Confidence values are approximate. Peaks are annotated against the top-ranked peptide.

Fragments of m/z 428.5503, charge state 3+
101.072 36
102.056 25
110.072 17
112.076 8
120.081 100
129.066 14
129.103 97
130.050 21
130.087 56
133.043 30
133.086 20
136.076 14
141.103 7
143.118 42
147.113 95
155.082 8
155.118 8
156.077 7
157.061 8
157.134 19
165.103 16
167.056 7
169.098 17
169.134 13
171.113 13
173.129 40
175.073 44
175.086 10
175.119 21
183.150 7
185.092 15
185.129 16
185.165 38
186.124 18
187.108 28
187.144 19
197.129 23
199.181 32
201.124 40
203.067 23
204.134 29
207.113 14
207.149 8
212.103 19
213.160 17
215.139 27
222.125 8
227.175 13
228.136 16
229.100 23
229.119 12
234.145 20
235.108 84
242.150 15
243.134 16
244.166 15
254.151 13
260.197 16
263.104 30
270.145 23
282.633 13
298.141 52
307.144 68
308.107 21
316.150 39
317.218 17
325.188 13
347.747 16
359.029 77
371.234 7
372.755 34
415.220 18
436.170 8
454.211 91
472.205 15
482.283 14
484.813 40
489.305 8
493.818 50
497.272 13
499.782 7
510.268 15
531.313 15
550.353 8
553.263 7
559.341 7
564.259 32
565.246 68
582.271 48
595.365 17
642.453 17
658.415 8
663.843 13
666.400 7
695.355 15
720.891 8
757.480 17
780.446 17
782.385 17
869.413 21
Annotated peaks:
147.113: y1
307.144: y2
454.211: y3
582.271: y4
695.355: y5
782.385: y6
869.413: y7
203.067: b2
316.150: b3
415.220: b4
129.103: y1-H2O
130.087: y1-NH3
564.259: y4-H2O
565.246: y4-NH3
298.141: b3-H2O
175.073: a2
101.072: Q immonium
120.081: F immonium
133.043: C(cam) immonium
Sequences that fit:
1. DSLVSSLQFC(+57.02)K	0.99
Mods: carbamidomethylation on C10 | Calculated monoisotopic mass: 1282.6227 Da | Bond coverage: 9 of 10 | Protein: Cleavage and polyadenylation specificity factor subunit 2 (CPSF2, Q9P2I0) | Location: 612-622 | Species: Homo sapiens | Precursor neutral mass: 1282.629 Da | Residues the ladder does not order: D1-S2

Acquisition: The specimen is from Homo sapiens. Experimental condition: material: colorectal tissue, microdissected cells (FFPE); clinical group: cancer. The proteins had been digested by trypsin. How were the ions fragmented? By HCD.